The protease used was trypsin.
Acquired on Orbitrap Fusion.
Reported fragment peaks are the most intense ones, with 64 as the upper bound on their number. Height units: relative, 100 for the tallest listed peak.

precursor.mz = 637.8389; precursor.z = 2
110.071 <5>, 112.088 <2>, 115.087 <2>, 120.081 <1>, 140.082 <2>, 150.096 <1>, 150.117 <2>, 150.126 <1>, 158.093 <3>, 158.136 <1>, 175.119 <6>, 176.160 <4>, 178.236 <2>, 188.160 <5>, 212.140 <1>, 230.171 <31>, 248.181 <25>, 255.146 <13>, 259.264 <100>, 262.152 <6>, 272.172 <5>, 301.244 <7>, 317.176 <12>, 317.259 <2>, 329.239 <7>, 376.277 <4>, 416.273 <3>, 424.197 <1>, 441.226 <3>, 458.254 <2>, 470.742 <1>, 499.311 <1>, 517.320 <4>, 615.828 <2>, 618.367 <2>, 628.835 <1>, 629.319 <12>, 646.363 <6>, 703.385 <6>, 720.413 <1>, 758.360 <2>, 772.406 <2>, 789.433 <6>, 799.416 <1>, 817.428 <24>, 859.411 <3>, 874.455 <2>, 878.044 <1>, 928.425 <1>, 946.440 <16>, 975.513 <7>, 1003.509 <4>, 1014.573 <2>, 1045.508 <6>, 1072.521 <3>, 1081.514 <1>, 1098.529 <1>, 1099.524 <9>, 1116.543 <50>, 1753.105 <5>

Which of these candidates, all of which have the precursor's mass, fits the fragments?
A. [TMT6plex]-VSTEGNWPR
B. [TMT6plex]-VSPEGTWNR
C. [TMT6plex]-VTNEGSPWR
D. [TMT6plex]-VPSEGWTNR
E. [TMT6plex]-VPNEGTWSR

A. b and y ions matched to peaks: 14 for A, 5 for B, 5 for C, 3 for D and 4 for E.

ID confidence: very high
Assignments: immonium R-NH3 (112.088), y1-NH3 (158.093), y1 (175.119), tag ion (230.171), y2-NH3 (255.146), y2 (272.172), a1 (301.244), b1 (329.239), b2 (416.273), y3-NH3 (441.226), y3 (458.254), b3-H2O (499.311), b3 (517.320), a4 (618.367), p-H2O++ (628.835), y5 (629.319), b4 (646.363), b5 (703.385), y6 (758.360), a6 (789.433), b6-H2O (799.416), b6 (817.428), y7 (859.411), y8-H2O (928.425), y8 (946.440), a7 (975.513), b7 (1003.509)